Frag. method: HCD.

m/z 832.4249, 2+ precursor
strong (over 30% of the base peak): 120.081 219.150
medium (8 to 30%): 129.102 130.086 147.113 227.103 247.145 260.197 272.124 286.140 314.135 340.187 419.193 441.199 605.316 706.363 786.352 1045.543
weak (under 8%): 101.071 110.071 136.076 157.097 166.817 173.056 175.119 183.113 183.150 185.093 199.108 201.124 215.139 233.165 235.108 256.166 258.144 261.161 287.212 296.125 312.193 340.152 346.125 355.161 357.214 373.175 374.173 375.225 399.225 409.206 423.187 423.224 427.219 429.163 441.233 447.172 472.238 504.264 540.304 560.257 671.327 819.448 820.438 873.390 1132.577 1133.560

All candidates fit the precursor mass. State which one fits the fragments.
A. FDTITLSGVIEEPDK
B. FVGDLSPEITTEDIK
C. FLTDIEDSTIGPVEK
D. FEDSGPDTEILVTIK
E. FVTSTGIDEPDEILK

B = FVGDLSPEITTEDIK.

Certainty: almost certain, 99%
Annotation:
120.081 immonium F
129.102 y1-H2O
130.086 y1-NH3
147.113 y1
157.097 internal VG
173.056 internal GD
183.113 internal LS-H2O
185.093 internal SP
199.108 internal PE-CO
201.124 internal LS
215.139 internal IT
219.150 a2
227.103 internal PE
247.145 b2
260.197 y2
272.124 internal VGD
286.140 internal GDL
296.125 internal SPE-H2O
314.135 internal SPE
340.187 internal PEI
346.125 internal TED
357.214 y3-H2O
373.175 internal GDLS
375.225 y3
419.193 b4
427.219 internal LSPE
441.233 internal PEIT
447.172 internal TTED
504.264 y4
605.316 y5
671.327 internal PEITTE
706.363 y6
819.448 y7
1045.543 y9
1132.577 y10